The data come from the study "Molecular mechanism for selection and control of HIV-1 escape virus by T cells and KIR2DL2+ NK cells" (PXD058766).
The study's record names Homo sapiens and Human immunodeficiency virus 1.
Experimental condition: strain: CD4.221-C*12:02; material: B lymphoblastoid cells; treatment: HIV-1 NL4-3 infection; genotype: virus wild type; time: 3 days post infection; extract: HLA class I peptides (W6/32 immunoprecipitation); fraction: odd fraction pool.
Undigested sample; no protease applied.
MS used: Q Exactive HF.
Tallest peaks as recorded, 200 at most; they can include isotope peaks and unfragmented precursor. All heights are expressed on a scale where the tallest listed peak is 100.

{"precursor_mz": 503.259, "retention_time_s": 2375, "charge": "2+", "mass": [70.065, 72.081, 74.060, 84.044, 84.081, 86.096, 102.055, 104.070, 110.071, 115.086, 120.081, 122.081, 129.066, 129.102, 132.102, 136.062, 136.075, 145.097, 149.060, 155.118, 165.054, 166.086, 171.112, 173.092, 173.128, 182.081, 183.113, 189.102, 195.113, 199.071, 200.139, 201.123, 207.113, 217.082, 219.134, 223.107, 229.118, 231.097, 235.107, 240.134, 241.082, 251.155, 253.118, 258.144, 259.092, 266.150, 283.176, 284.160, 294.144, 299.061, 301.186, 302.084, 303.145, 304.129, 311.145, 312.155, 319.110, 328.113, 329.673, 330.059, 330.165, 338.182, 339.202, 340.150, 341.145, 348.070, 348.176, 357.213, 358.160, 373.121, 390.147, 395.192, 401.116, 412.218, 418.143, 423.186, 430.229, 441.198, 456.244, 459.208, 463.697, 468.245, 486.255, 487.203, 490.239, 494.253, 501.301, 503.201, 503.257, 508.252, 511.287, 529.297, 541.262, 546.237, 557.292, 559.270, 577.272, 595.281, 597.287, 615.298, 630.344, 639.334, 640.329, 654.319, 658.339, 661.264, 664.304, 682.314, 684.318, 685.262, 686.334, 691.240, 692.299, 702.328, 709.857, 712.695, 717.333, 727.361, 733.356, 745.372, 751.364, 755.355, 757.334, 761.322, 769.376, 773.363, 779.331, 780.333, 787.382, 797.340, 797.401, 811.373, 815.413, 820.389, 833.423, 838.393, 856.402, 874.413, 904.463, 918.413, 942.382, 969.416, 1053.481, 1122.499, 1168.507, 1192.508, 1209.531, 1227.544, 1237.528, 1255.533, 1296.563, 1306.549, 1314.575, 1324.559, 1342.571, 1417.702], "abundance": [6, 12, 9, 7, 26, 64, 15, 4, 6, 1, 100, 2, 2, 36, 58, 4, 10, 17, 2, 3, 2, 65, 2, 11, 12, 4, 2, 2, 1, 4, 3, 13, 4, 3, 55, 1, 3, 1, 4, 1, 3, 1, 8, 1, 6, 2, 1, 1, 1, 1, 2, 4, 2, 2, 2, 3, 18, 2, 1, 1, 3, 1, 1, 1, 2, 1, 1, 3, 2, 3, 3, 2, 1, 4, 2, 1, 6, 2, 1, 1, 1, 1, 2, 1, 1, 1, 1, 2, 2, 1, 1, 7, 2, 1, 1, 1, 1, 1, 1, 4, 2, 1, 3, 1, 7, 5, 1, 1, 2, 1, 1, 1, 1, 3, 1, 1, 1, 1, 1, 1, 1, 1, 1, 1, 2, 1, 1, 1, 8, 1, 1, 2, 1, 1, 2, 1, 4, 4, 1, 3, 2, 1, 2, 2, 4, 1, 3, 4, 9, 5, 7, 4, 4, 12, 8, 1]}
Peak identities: y1 at 132.102, y2 at 219.134, y3 at 348.176, y7 at 833.423, y8 at 904.463, b2 at 173.092, b3 at 301.186, b4 at 430.229, b5 at 529.297, b6 at 658.339, b6(2+) at 329.673, b7 at 787.382, b8 at 874.413, y2-H2O at 201.123, y3-H2O at 330.165, y4-H2O at 459.208, y7-H2O at 815.413, b3-H2O at 283.176, b3-NH3 at 284.160, b4-H2O at 412.218, b5-H2O at 511.287, b6-H2O at 640.329, b7-H2O at 769.376, b8-H2O at 856.402, a1 at 74.060, a2 at 145.097, a5 at 501.301, a6 at 630.344, p-H2O(2+) at 494.253, p(2+) at 503.257, int(KEV-H2O) at 339.202, int(EVE-H2O) at 340.150, int(KEV) at 357.213, int(EVE) at 358.160, int(KEVE) at 486.255, int(EVEE) at 487.203, imm. V at 72.081, imm. E-H2O at 84.044, imm. K-NH3 at 84.081, imm. L/I at 86.096, imm. E at 102.055
Likeliest peptide: TAKEVEESL (confidence 99%)
Mods: none; Chemical formula: C42H72N10O18; Calculated monoisotopic mass: 1004.5026 Da; Explained intensity: 43%; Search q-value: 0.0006; Source protein: E3 ubiquitin-protein transferase MAEA (MAEA, Q7L5Y9); Residues: 162-170; Protein's organism: Homo sapiens; Precursor neutral mass: 1004.503 Da; Stretches of unproven order: none